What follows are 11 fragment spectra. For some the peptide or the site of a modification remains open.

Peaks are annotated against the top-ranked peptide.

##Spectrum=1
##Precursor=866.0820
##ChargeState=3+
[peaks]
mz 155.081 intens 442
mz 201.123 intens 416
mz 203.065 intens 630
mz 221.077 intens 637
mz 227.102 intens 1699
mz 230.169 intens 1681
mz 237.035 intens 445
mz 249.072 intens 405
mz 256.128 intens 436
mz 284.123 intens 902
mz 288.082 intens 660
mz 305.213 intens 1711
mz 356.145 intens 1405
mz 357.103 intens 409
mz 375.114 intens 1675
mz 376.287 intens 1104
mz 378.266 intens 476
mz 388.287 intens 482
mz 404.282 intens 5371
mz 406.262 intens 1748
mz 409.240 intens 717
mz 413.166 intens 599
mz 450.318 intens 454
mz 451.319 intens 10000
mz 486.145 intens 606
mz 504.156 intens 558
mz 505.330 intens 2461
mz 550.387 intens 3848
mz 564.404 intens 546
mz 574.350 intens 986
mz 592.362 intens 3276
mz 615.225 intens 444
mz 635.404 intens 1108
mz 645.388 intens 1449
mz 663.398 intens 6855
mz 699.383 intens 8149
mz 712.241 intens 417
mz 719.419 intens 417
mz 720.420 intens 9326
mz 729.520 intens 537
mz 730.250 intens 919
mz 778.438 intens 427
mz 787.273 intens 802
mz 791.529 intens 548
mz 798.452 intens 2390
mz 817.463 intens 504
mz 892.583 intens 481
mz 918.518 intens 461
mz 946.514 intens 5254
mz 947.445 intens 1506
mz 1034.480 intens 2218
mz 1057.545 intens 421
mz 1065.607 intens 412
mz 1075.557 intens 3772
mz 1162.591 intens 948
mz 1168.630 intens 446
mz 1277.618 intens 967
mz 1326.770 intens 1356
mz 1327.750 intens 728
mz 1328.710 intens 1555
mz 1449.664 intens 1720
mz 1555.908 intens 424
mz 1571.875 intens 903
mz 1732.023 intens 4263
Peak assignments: y1+ +K[+304.2071] = 451.32, y2+ +V = 550.39, y3+ +C[+45.9877] = 699.38, y4+ +V = 798.45, y5+ +C[+45.9877] = 947.45, y6+ +S = 1034.48, b1+ +[+304.2071]-V = 404.28, b2+ +T = 505.33, b3+ +S = 592.36, b4+ +A = 663.40, b5+ +G = 720.42, b7+ +PE = 946.51, b8+ +E = 1075.56, b9+ +S = 1162.59, b10+ +D = 1277.62, b12+ +GD = 1449.66, b3-H2O+ = 574.35, b4-H2O+ = 645.39, b8-H2O+ = 1057.55, a1+ = 376.29, a4+ = 635.40, a7+ = 918.52, int(GP) = 155.08, int(LS) = 201.12, int(SD) = 203.07, int(C[+45.9877]V-CO) = 221.08, int(PE) = 227.10, int(SC[+45.9877]) = 237.04, int(C[+45.9877]V) = 249.07, int(GPE) = 284.12, int(DGD) = 288.08, int(PEE) = 356.15, int(SDGD) = 375.11, int(GPEE) = 413.17, int(PEESDG) = 615.23, intact tag = 305.21
Leading candidate: [+304.2071]-VTSAGPEESDGDLSC[+45.9877]VC[+45.9877]VK[+304.2071] 0.90
Protein: Platelet factor 4 (Pf4, Q9Z126)

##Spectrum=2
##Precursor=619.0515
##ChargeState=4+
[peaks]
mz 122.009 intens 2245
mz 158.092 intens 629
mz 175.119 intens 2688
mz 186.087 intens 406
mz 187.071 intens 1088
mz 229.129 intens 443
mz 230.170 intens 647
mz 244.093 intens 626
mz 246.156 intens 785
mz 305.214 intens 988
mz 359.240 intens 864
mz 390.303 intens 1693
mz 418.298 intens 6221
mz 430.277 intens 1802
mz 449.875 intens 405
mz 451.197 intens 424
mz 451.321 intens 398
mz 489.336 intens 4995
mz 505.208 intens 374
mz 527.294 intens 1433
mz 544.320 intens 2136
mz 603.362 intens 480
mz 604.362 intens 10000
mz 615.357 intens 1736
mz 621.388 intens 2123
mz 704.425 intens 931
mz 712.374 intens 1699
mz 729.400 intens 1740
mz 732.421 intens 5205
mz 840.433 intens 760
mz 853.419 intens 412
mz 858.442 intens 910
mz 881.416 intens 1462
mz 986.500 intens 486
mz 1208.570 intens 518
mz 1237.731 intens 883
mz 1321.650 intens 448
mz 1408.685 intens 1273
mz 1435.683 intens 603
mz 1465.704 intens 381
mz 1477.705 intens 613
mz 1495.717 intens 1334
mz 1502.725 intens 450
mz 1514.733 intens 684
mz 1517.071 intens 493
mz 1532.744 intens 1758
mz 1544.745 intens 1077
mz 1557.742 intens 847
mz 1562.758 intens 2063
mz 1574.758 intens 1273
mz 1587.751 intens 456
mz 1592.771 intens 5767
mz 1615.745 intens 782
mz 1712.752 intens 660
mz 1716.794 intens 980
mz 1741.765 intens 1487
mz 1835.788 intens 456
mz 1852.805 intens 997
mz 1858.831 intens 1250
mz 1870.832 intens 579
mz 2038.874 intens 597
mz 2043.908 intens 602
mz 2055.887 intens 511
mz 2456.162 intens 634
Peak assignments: no assignments
Leading candidate: not identified

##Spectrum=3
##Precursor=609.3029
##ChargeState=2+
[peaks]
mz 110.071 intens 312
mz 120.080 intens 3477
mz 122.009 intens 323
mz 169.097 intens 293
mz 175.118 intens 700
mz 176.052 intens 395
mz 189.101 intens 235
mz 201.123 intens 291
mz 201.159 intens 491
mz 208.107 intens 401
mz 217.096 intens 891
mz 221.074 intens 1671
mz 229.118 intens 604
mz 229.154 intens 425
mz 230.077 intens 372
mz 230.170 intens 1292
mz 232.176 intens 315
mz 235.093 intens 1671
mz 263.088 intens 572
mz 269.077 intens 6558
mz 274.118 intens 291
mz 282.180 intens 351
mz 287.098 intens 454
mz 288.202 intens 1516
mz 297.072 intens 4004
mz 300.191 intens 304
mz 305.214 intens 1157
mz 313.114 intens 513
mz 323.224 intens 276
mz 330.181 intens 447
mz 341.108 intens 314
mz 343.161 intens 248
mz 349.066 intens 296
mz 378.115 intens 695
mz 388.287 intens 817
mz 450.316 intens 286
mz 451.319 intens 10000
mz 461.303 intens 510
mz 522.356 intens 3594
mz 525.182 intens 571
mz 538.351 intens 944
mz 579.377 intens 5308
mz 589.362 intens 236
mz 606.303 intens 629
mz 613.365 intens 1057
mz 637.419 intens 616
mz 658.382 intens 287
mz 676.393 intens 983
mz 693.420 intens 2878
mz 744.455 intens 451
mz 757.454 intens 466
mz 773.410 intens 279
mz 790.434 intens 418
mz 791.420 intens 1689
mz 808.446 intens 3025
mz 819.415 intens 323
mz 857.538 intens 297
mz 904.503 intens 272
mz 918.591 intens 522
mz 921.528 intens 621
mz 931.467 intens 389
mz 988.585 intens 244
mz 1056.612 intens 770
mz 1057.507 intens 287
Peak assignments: y1+ +K[+304.2071] = 451.32, y2+ +A = 522.36, y3+ +G = 579.38, y4+ +N = 693.42, y5+ +D = 808.45, y6+ +L = 921.53, b2+ +FC[+45.9877] = 297.07, b4+ +LD = 525.18, y4-NH3+ = 676.39, y5-H2O+ = 790.43, y5-NH3+ = 791.42, y6-NH3+ = 904.50, a2+ = 269.08, int(LD-CO) = 201.12, int(LD) = 229.12, int(DN) = 230.08, int(C[+45.9877]L-CO) = 235.09, int(C[+45.9877]L) = 263.09, int(DNG) = 287.10, int(LDN) = 343.16, int(C[+45.9877]LD) = 378.12, immonium F = 120.08, intact tag = 305.21
Leading candidate: FC[+45.9877]LDNGAK[+304.2071] 0.90
Protein: Phosphoglycerate kinase 1 (Pgk1, P09411)

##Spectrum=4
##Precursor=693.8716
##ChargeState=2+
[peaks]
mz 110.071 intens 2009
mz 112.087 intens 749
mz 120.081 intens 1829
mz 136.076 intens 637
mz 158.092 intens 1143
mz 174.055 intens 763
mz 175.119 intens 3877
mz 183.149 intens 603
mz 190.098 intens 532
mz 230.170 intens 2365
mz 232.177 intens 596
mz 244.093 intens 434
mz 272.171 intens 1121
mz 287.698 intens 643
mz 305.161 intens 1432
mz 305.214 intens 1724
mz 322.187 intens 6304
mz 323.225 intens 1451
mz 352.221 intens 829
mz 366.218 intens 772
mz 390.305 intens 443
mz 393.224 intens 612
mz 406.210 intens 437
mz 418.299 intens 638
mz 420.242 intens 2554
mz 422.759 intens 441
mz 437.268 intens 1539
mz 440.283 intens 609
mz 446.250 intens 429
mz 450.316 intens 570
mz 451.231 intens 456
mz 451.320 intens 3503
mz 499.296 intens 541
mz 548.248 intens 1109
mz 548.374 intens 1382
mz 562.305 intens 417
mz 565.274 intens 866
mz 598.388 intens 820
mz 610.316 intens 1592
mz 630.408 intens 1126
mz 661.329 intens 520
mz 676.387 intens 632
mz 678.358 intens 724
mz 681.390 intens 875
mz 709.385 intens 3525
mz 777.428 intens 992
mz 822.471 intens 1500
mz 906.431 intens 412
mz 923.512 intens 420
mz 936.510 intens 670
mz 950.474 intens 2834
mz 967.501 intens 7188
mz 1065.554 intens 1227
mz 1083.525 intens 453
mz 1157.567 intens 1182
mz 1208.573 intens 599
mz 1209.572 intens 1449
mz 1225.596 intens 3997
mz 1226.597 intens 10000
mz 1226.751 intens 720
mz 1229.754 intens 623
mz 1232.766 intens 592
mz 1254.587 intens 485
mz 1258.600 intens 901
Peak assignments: y1+ +R = 175.12, y2+ +F = 322.19, y3+ +E = 451.23, y4+ +N = 565.27, y5+ +L = 678.36, y6+ +V = 777.43, y7+ +W[Trp->Kynurenin] = 967.50, b1+ +[TMTpro]-D = 420.24, b2+ +W[Trp->Kynurenin] = 610.32, b3+ +V = 709.39, b4+ +L = 822.47, b5+ +N = 936.51, b6+ +E = 1065.55, y1-NH3+ = 158.09, y2-NH3+ = 305.16, y4-NH3+ = 548.25, y5-NH3+ = 661.33, y7-NH3+ = 950.47, a3+ = 681.39, int(NE) = 244.09, immonium R-NH3 = 112.09, immonium F = 120.08, intact tag = 305.21
Leading candidate: [TMTpro]-DW[Trp->Kynurenin]VLNEFR 0.90
Modifications: a TMTpro tag on the N-terminus and oxidation to kynurenine on W2
Calculated mass: 1385.7264 Da
Explained intensity: 48%
Protein: Probable ATP-dependent RNA helicase DDX17 (Ddx17, Q501J6)

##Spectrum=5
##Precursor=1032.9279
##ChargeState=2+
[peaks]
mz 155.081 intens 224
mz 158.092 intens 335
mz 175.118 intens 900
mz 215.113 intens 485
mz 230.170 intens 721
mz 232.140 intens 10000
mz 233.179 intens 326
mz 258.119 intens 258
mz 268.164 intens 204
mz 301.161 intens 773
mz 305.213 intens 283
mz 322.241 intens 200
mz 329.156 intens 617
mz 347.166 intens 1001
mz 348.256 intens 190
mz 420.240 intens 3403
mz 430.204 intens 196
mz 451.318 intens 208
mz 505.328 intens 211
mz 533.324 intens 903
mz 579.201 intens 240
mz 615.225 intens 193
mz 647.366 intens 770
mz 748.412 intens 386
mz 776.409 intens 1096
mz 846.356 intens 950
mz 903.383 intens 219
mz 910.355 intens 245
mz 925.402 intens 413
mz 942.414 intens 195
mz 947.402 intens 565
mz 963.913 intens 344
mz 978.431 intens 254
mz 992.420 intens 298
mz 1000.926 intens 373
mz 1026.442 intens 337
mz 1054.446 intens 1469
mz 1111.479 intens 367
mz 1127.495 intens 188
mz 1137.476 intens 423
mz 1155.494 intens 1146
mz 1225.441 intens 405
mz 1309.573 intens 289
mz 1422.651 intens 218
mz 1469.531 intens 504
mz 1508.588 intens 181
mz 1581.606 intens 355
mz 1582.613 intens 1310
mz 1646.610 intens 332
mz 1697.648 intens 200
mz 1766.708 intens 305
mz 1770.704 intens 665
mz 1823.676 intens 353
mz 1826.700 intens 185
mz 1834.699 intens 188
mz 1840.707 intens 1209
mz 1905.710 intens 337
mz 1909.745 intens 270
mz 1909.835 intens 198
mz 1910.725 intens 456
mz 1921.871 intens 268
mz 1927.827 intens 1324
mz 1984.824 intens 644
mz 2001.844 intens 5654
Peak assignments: y1+ +R = 175.12, y2+ +G = 232.14, y3+ +N[+0.9840] = 347.17, y8+ = 910.36, b1+ +[+304.2071]-D = 420.24, b2+ +I = 533.32, b3+ +N = 647.37, b4+ +E = 776.41, b5+ +C[+45.9877] = 925.40, b6+ +E = 1054.45, b7+ +T = 1155.49, b9+ +PG = 1309.57, b10+ +I = 1422.65, y1-NH3+ = 158.09, y2-NH3+ = 215.11, y3-H2O+ = 329.16, y4-CH4SO+ = 430.20, y5-CH4SO+ = 579.20, y8-CH4SO+ = 846.36, y9-CH4SO+ = 947.40, y11-CH4SO+ = 1225.44, y14-CH4SO+ = 1581.61, b7-H2O+ = 1137.48, a2+ = 505.33, a4+ = 748.41, a7+ = 1127.50, precursor-CH4SO++ = 1000.93, int(PG) = 155.08, int(PGI) = 268.16, intact tag = 305.21
Leading candidate: [+304.2071]-DINEC[+45.9877]ETPGIC[+45.9877]M[+15.9949]N[+0.9840]GR 0.85
Protein: Fibrillin-1 (Fbn1, Q61554)

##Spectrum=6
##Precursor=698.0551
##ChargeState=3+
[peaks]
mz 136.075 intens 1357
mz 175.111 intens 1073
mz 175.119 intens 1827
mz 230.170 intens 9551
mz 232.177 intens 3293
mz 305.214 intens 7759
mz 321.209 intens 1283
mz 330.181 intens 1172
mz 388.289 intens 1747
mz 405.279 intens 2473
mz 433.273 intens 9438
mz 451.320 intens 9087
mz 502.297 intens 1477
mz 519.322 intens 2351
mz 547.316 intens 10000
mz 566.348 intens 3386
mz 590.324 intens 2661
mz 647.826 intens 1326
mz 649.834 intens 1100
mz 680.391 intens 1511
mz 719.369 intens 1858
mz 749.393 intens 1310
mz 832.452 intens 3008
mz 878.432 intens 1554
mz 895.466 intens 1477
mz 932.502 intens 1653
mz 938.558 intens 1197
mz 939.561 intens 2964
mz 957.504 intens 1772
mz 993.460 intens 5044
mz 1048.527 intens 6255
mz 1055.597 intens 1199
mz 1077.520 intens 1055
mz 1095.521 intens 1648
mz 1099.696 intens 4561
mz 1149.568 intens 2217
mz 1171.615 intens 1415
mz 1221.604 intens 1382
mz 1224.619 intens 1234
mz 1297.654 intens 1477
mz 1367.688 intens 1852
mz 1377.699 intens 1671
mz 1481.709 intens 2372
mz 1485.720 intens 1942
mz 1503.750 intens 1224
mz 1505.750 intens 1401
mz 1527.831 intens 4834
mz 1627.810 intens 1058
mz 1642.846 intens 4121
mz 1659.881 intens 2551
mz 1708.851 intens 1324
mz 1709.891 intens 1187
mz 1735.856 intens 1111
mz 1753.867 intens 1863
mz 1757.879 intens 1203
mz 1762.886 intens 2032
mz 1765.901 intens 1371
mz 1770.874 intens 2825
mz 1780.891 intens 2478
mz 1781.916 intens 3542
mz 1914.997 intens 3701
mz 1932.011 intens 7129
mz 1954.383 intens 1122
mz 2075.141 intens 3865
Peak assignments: y1+ +K[TMTpro] = 451.32, y2+ +D = 566.35, y4+ +TK[TMTpro] = 1099.70, y8+ = 1659.88, b1+ +[TMTpro]-Q = 433.27, b2+ +N = 547.32, b3+ +W[Oxidation] = 749.39, b4+ +E = 878.43, b5+ +D = 993.46, y7-H2O+ = 1527.83, y8-NH3+ = 1642.85, a1+ = 405.28, a2+ = 519.32, intact tag = 305.21
Leading candidate: [TMTpro]-QNW[Oxidation]EDTK[TMTpro]DK[TMTpro] 0.75

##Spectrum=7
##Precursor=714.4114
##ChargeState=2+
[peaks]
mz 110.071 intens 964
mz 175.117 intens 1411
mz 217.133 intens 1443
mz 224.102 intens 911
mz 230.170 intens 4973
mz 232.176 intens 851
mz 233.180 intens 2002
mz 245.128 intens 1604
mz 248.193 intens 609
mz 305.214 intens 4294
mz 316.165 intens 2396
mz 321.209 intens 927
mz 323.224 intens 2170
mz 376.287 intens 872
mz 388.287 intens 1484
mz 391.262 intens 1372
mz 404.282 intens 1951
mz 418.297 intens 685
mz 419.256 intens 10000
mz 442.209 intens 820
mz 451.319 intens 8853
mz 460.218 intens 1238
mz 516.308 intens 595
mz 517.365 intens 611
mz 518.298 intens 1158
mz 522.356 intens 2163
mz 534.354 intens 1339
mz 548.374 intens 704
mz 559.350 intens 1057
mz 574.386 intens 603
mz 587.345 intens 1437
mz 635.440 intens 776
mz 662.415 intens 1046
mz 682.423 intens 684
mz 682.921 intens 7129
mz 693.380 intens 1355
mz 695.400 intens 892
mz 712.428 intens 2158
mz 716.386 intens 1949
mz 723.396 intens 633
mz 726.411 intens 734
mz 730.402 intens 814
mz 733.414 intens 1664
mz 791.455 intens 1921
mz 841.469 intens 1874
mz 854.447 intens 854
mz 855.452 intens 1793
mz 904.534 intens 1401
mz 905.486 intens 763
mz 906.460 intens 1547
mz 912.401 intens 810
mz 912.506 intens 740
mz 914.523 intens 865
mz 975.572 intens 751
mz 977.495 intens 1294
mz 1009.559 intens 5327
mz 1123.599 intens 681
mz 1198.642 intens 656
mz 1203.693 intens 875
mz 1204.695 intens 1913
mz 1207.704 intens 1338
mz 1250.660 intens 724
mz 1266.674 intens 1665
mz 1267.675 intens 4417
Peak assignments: y1+ +K[TMTpro] = 451.32, y2+ +A = 522.36, y3+ +W[Trp->Kynurenin] = 712.43, y4+ +E = 841.47, y5+ +A = 912.51, y6+ +P = 1009.56, b1+ +[TMTpro]-N = 419.26, b2+ +P = 516.31, b3+ +A = 587.35, b4+ +E = 716.39, b5+ +W[Trp->Kynurenin] = 906.46, b6+ +A = 977.50, y3-NH3+ = 695.40, a1+ = 391.26, a3+ = 559.35, intact tag = 305.21
Leading candidate: [TMTpro]-NPAEW[Trp->Kynurenin]AK[TMTpro] 0.90
Modifications: a TMTpro tag on the N-terminus, oxidation to kynurenine on W5 and a TMTpro tag on K7
Calculated mass: 1426.8066 Da
Explained intensity: 40%

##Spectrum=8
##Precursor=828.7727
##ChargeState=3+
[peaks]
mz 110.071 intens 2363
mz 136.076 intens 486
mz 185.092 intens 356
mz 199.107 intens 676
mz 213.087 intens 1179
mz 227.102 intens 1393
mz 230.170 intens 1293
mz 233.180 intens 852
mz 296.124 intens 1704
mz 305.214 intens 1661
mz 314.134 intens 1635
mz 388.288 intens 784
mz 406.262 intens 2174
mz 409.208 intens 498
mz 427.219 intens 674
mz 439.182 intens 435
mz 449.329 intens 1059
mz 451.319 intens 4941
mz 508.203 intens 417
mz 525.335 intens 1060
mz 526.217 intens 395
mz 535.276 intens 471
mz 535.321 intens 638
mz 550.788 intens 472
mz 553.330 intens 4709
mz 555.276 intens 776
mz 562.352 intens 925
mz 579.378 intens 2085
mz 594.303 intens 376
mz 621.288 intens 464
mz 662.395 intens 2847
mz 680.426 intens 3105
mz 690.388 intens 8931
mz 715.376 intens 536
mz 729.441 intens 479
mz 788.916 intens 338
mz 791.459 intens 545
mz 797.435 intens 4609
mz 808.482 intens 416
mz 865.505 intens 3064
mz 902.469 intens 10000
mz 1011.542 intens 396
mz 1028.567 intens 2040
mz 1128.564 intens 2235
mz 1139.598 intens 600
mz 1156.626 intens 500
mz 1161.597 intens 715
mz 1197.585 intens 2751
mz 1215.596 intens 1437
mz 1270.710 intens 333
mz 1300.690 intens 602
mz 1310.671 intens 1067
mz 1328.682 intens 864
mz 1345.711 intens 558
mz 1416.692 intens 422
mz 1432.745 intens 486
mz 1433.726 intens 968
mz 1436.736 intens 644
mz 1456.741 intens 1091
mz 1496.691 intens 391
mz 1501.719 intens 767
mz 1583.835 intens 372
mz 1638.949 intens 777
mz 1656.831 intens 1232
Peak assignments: y1+ +K[TMTpro] = 451.32, y2+ +Q = 579.38, y3+ +T = 680.43, y4+ +Q = 808.48, y5+ +G = 865.51, y6+ +Y = 1028.57, y7+ +Q = 1156.63, b1+ +[TMTpro]-T = 406.26, b2+ +F = 553.33, b3+ +H = 690.39, b5+ +PD = 902.47, b7+ +PE = 1128.56, b8+ +S = 1215.60, b9+ +L = 1328.68, b10+ +Q = 1456.74, y2-NH3+ = 562.35, y4-NH3+ = 791.46, y6-NH3+ = 1011.54, y7-NH3+ = 1139.60, b2-H2O+ = 535.32, b8-H2O+ = 1197.59, b9-H2O+ = 1310.67, a2+ = 525.34, a3+ = 662.40, a9+ = 1300.69, int(PD-CO) = 185.09, int(PE-CO) = 199.11, int(PD) = 213.09, int(PE) = 227.10, int(PES-H2O) = 296.12, int(PES) = 314.13, int(PESL) = 427.22, int(PDPE) = 439.18, int(PDPES) = 526.22, int(PESLQ) = 555.28, immonium H = 110.07, immonium Y = 136.08, intact tag = 305.21
Leading candidate: [TMTpro]-TFHPDPESLQYGQTQK[TMTpro] 0.99
Modifications: a TMTpro tag on the N-terminus and a TMTpro tag on K16
Calculated mass: 2483.2942 Da
Explained intensity: 78%
Protein: 2-oxoisovalerate dehydrogenase subunit beta, mitochondrial (Bckdhb, Q6P3A8)

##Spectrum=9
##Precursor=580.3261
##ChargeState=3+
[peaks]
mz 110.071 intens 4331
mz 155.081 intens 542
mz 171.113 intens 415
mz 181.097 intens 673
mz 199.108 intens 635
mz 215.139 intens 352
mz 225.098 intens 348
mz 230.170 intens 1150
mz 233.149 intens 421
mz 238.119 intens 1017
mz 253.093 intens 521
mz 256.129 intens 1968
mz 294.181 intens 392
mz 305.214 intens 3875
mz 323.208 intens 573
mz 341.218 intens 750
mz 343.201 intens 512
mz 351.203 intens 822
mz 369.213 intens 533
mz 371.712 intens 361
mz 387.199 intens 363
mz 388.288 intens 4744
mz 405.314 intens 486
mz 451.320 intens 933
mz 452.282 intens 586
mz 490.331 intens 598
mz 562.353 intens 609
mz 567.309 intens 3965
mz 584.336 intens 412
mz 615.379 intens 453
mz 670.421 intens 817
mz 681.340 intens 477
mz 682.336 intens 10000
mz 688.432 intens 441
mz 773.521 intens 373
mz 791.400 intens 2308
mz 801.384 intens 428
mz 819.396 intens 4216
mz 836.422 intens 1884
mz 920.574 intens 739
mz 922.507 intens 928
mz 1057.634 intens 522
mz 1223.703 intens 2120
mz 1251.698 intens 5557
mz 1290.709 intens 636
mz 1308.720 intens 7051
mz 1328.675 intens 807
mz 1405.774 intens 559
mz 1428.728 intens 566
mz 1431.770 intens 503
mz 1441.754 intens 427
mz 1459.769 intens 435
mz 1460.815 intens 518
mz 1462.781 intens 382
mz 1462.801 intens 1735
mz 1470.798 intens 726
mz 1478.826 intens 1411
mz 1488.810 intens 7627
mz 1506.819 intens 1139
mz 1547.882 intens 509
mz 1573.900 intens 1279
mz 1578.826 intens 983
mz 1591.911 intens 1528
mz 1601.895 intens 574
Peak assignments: y2+ +IT = 233.15, y6+ = 920.57, y7+ +H = 1057.63, b1+ +[TMTpro]-F = 452.28, b2+ +D = 567.31, b3+ +D = 682.34, b4+ +H = 819.40, b5+ +K[TMTpro] = 1251.70, b6+ +G = 1308.72, b7+ +P = 1405.77, b8+ +T = 1506.82, y2-H2O+ = 215.14, b4-H2O+ = 801.38, b6-H2O+ = 1290.71, b8-H2O+ = 1488.81, b9-H2O+ = 1601.90, a4+ = 791.40, a5+ = 1223.70, a8+ = 1478.83, int(GP) = 155.08, int(PT-CO) = 171.11, int(PT-H2O) = 181.10, int(PT) = 199.11, int(DH-CO) = 225.10, int(GPT-H2O) = 238.12, int(DH) = 253.09, int(GPT) = 256.13, int(GPTI) = 369.21, int(K[TMTpro]G) = 490.33, int(K[TMTpro]GPT) = 688.43, immonium H = 110.07, intact tag = 305.21
Leading candidate: [TMTpro]-FDDHK[TMTpro]GPTIT 0.99
Modifications: a TMTpro tag on the N-terminus and a TMTpro tag on K5
Calculated mass: 1737.9547 Da
Explained intensity: 71%
Protein: V-type proton ATPase subunit S1 (Atp6ap1, Q9R1Q9)

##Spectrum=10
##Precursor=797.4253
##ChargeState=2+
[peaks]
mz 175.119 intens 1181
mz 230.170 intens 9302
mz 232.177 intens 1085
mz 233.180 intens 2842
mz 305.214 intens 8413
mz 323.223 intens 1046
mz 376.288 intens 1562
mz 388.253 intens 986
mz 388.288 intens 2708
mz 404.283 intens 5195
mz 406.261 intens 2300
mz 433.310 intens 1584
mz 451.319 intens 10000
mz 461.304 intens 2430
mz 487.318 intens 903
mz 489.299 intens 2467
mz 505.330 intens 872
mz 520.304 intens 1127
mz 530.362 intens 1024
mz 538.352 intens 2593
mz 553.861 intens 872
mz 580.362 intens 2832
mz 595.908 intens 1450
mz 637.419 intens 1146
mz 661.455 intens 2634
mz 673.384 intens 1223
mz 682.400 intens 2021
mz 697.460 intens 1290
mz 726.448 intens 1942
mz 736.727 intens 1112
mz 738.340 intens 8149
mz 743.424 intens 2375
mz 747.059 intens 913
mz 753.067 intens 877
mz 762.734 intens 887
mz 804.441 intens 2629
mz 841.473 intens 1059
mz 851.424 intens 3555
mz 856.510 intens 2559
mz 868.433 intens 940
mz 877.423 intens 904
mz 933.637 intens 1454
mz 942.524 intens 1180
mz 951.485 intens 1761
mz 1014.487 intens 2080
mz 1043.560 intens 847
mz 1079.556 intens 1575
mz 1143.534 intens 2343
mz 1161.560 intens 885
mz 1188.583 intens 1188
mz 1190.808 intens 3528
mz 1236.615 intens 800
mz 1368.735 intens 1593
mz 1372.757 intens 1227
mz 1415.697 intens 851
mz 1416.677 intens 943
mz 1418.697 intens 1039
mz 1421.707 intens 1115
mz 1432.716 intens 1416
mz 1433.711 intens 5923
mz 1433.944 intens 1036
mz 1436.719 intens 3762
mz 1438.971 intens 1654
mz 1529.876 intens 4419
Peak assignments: y1+ +K[+304.2071] = 451.32, y2+ +E = 580.36, y3+ +Y = 743.42, y4+ +L = 856.51, y7+ +NCD = 1188.58, b1+ +[+304.2071]-T = 406.26, b2+ +N = 520.30, b4+ +CD = 738.34, b5+ +L = 851.42, b6+ +Y = 1014.49, b7+ +E = 1143.53, y1-H2O+ = 433.31, intact tag = 305.21
Leading candidate: [+304.2071]-TNCDLYEK[+304.2071] 0.90
Protein: Albumin (Alb, P07724)

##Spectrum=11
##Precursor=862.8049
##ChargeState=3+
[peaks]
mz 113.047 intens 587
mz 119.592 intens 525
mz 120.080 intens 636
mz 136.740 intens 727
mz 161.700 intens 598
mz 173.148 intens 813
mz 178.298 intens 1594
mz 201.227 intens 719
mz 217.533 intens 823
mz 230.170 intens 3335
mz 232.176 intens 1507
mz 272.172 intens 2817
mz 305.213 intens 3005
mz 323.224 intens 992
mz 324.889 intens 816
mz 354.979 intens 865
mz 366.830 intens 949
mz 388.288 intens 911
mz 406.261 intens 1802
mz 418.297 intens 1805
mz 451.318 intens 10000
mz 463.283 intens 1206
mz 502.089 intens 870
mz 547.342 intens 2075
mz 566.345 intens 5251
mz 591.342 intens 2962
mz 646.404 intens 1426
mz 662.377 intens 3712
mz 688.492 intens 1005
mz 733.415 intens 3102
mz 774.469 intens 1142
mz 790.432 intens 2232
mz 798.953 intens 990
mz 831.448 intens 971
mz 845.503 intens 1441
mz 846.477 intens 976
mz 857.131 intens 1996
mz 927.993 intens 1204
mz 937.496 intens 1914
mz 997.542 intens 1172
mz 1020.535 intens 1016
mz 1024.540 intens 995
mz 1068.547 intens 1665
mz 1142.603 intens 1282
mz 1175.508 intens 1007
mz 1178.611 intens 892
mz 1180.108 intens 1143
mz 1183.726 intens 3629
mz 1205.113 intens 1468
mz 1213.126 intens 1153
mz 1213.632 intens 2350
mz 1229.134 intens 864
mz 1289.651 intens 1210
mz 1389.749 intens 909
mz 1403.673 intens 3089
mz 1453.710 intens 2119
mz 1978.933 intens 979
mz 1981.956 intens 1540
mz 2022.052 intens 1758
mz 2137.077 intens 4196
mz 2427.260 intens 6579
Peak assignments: y1+ +K[TMTpro] = 451.32, y2+ +N[Deamidated] = 566.35, y5+ +ANK[TMTpro] = 1183.73, b1+ +[TMTpro]-T = 406.26, b2+ +G = 463.28, b3+ +Q = 591.34, b4+ +A = 662.38, b5+ +A = 733.42, b6+ +G = 790.43, b7+ +F = 937.50, b8+ +S = 1024.54, b11+ +YTD = 1403.67, b15++ = 1068.55, precursor-NH3+++ = 857.13, immonium F = 120.08, intact tag = 305.21
Leading candidate: [TMTpro]-TGQAAGFSYTDANK[TMTpro]N[Deamidated]K[TMTpro] 0.99
Modifications: a TMTpro tag on the N-terminus, a TMTpro tag on K14, deamidation on N15 and a TMTpro tag on K16
Calculated mass: 2585.3907 Da
Explained intensity: 42%
Protein: Cytochrome c, somatic (Cycs, P62897)

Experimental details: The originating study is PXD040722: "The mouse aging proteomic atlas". The sample was obtained from Mus musculus. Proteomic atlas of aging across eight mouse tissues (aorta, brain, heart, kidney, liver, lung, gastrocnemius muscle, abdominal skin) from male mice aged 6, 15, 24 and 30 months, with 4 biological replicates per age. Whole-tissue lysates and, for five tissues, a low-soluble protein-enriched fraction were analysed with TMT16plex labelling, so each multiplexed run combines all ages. Enzymatic digestion was performed using trypsin. The measurements were made on Orbitrap Fusion Lumos.